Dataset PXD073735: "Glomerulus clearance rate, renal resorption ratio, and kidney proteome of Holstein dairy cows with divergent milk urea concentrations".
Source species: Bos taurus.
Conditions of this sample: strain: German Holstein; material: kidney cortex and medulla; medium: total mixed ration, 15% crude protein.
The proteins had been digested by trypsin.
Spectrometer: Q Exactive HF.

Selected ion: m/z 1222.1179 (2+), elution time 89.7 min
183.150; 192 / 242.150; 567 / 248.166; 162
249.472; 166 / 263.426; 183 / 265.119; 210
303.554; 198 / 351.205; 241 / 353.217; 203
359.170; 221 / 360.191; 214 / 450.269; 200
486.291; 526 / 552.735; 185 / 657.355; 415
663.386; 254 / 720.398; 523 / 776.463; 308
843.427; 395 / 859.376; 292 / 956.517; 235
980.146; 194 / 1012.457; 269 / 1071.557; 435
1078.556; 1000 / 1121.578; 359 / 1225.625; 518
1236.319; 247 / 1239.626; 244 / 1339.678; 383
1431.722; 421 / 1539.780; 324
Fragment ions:
b2: 265.119
b3-H2O: 360.191
y4: 486.291
y6: 657.355
y7: 843.427
y8: 956.517
y12: 1431.722
Suggested sequence: YTITESGFLNFVDIWGNPLEK
Match confidence: 90%
Not ruled out: none
Mods: none | Calculated mass: 2442.2107 Da | Precursor error: +4.3 ppm | Bonds covered: 6 of 20 | From protein: Acyl-CoA thioesterase 4 (DNAL1, F1MS49) | Protein positions: 282-302 | Precursor neutral mass: 2442.221 Da